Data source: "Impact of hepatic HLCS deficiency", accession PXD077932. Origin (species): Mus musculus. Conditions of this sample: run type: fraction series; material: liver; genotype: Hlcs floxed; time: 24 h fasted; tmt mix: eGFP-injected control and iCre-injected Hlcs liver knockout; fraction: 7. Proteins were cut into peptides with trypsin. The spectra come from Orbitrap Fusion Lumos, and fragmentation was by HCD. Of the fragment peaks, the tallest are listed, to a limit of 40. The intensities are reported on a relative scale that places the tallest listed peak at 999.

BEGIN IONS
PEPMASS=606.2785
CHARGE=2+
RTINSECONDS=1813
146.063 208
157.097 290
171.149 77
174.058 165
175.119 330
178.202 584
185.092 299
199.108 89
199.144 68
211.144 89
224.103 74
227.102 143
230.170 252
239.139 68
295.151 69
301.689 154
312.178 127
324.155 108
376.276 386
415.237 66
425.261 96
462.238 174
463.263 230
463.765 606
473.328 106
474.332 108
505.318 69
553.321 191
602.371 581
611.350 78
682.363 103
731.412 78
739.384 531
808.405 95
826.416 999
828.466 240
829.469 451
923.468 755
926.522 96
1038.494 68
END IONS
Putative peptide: [+42.0106]-MDPSGEQLHR, 99%
Modified residues: acetylation on the N-terminus; Elemental formula: C49H78N16O18S; Monoisotopic mass: 1210.5401 Da; Mass error: +2.0 ppm; Share of listed intensity explained: 48%; Bond coverage: 9 of 9; Protein match: Protein phosphatase 1 regulatory subunit 3G (Ppp1r3g, Q9CW07); Protein positions: 1-10; Stretches of unproven order: none
Matched peaks: 175.119 y1 +R, 312.178 y2 +H, 425.261 y3 +L, 553.321 y4 +Q, 682.363 y5 +E, 739.384 y6 +G, 826.416 y7 +S, 923.468 y8 +P, 462.238 y8^2, 1038.494 y9 +D, 174.058 b1 +[+42.0106]-M, 295.151 y2-NH3, 808.405 y7-H2O, 146.063 a1, 157.097 int(PS-CO), 185.092 int(PS)